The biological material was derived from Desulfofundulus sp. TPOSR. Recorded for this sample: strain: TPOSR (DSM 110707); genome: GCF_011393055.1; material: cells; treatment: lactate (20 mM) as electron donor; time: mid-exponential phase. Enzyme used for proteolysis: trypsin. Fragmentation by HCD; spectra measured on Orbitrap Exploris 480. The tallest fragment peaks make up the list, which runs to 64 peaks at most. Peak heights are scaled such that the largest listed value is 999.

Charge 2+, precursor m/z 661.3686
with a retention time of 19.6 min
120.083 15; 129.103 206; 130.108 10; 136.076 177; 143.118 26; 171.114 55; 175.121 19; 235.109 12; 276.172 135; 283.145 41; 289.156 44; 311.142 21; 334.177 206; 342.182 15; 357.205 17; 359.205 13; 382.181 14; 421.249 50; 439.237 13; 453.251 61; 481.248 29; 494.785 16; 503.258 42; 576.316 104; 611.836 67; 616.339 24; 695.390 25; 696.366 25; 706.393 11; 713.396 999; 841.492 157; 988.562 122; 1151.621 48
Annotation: y1+ = 175.12, y3+ = 359.21, y5+ = 503.26, y6+ = 616.34, y7+ = 713.40, y7++ = 357.21, y8+ = 841.49, y8++ = 421.25, y9+ = 988.56, y9++ = 494.79, y10+ = 1151.62, y10++ = 576.32, y11++ = 611.84, b2+ = 171.11, b3+ = 334.18, b4+ = 481.25, b6+ = 706.39, y3-NH3+ = 342.18, y7-H2O+ = 695.39, y7-NH3+ = 696.37, a2+ = 143.12, a4+ = 453.25, internal AY = 235.11, internal FK = 276.17, internal YF-CO = 283.15, internal YF = 311.14, internal YFK = 439.24, Imm-F = 120.08, Imm-Y = 136.08
Top hit: VAYFKPIGSPSR, 0.99
Modified residues: none | Mass error: +2.7 ppm | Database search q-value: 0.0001 | Source protein: DRTGG domain-containing protein (SAMN02745219_01242, A0A1M6EMC6) | Order not fixed by the main ion series: G8-S9, P10-S11